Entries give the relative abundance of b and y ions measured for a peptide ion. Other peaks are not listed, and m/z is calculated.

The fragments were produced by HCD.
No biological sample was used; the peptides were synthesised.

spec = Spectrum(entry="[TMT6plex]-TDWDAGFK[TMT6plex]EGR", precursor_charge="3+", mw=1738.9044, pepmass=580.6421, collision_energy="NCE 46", mass=np.array([175.119, 232.140, 331.218, 359.724, 361.183, 446.245, 461.769, 497.288, 554.801, 632.324, 647.841, 690.372, 705.354, 718.441, 747.351, 783.404, 818.388, 865.509, 875.410, 922.531, 993.568, 1022.478, 1108.595, 1294.674]), h=np.array([40, 68, 20, 1, 11, 100, 4, 34, 2, 14, 7, 2, 2, 2, 63, 2, 13, 1, 15, 4, 8, 4, 4, 1]), ion=["y_1", "y_2", "b_1", "y_4²⁺", "y_3", "b_2", "y_6²⁺", "y_7²⁺", "y_8²⁺", "b_3", "y_9²⁺", "b_8²⁺", "y_10²⁺", "y_4", "b_4", "b_10²⁺", "b_5", "y_5", "b_6", "y_6", "y_7", "b_7", "y_8", "y_9"])

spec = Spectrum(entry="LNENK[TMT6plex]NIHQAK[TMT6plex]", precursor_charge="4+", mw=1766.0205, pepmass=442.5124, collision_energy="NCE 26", mass=np.array([228.134, 356.719, 376.276, 413.261, 414.742, 432.943, 447.313, 470.282, 470.958, 513.972, 551.986, 575.371, 712.430, 828.478, 942.521]), h=np.array([10, 13, 6, 4, 2, 7, 10, 12, 21, 65, 100, 10, 4, 2, 2]), ion=["b_2", "y_4²⁺", "y_1", "y_5²⁺", "b_5²⁺", "y_7³⁺", "y_2", "y_6²⁺", "y_8³⁺", "y_9³⁺", "y_10³⁺", "y_3", "y_4", "b_5", "b_6"])

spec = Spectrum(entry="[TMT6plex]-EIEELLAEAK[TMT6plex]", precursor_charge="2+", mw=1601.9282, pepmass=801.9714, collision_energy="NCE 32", mass=np.array([359.213, 376.276, 447.313, 472.297, 576.355, 601.339, 647.393, 730.382, 760.477, 843.466, 873.561, 956.550, 1002.603, 1027.587, 1131.646, 1156.630, 1227.667, 1244.730]), h=np.array([81, 56, 96, 51, 58, 55, 100, 82, 73, 95, 46, 85, 38, 48, 41, 55, 24, 39]), ion=["b_1", "y_1", "y_2", "b_2", "y_3", "b_3", "y_4", "b_4", "y_5", "b_5", "y_6", "b_6", "y_7", "b_7", "y_8", "b_8", "b_9", "y_9"])

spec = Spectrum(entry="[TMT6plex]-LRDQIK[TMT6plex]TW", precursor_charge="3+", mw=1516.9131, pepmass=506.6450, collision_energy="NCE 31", mass=np.array([205.097, 306.145, 307.695, 371.724, 428.266, 499.355, 606.895, 614.382, 657.419, 663.403, 742.441, 776.487, 904.545]), h=np.array([5, 8, 100, 6, 3, 2, 6, 9, 3, 18, 2, 8, 39]), ion=["y_1", "y_2", "b_3²⁺", "b_4²⁺", "b_5²⁺", "b_2", "b_6²⁺", "b_3", "b_7²⁺", "y_3", "b_4", "y_4", "y_5"])

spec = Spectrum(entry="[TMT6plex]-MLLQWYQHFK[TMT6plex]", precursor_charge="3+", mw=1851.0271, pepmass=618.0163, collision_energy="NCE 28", mass=np.array([330.705, 361.211, 376.276, 394.734, 474.295, 476.266, 523.344, 569.306, 587.379, 633.335, 660.403, 665.352, 689.877, 715.437, 738.887, 746.419, 788.462, 901.517, 951.525, 1064.580, 1137.604, 1192.639]), h=np.array([72, 5, 52, 11, 10, 22, 100, 14, 22, 4, 92, 41, 4, 83, 14, 5, 27, 52, 11, 27, 3, 30]), ion=["y_3²⁺", "b_1", "y_1", "y_4²⁺", "b_2", "y_5²⁺", "y_2", "y_6²⁺", "b_3", "y_7²⁺", "y_3", "b_8²⁺", "y_8²⁺", "b_4", "b_9²⁺", "y_9²⁺", "y_4", "b_5", "y_5", "b_6", "y_6", "b_7"])

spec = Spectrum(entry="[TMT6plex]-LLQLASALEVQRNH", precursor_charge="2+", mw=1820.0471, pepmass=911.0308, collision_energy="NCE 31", mass=np.array([156.077, 270.120, 343.254, 426.221, 456.338, 554.279, 584.397, 653.348, 697.481, 739.907, 768.518, 776.475, 782.390, 833.496, 855.550, 895.474, 926.587, 966.512, 1039.671, 1053.544, 1124.581, 1168.714, 1237.665, 1267.782, 1365.723, 1478.807, 1665.985]), h=np.array([15, 11, 100, 11, 70, 15, 70, 30, 51, 2, 47, 30, 13, 38, 17, 15, 17, 15, 13, 30, 43, 21, 32, 9, 28, 21, 15]), ion=["y_1", "y_2", "b_1", "y_3", "b_2", "y_4", "b_3", "y_5", "b_4", "y_13²⁺", "b_5", "b_12²⁺", "y_6", "b_13²⁺", "b_6", "y_7", "b_7", "y_8", "b_8", "y_9", "y_10", "b_9", "y_11", "b_10", "y_12", "y_13", "b_13"])

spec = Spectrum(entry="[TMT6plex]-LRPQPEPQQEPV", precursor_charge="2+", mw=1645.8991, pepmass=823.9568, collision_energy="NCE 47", mass=np.array([118.086, 215.139, 343.254, 475.785, 499.355, 524.311, 588.340, 596.408, 652.370, 724.467, 821.519, 950.562, 1047.615, 1175.673, 1303.732]), h=np.array([7, 100, 21, 41, 23, 26, 17, 13, 3, 11, 2, 23, 4, 7, 1]), ion=["y_1", "y_2", "b_1", "b_6²⁺", "b_2", "b_7²⁺", "b_8²⁺", "b_3", "b_9²⁺", "b_4", "b_5", "b_6", "b_7", "b_8", "b_9"])

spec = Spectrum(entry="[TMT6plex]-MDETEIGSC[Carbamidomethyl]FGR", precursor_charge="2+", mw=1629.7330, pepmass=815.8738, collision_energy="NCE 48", mass=np.array([175.119, 232.140, 361.211, 379.209, 476.238, 539.240, 605.280, 626.271, 683.293, 706.328, 796.377, 835.370, 925.420, 948.455, 1005.476, 1026.467, 1092.508, 1155.510, 1270.537]), h=np.array([70, 20, 36, 20, 100, 8, 50, 6, 12, 33, 16, 62, 3, 5, 7, 6, 1, 6, 2]), ion=["y_1", "y_2", "b_1", "y_3", "b_2", "y_4", "b_3", "y_5", "y_6", "b_4", "y_7", "b_5", "y_8", "b_6", "b_7", "y_9", "b_8", "y_10", "y_11"])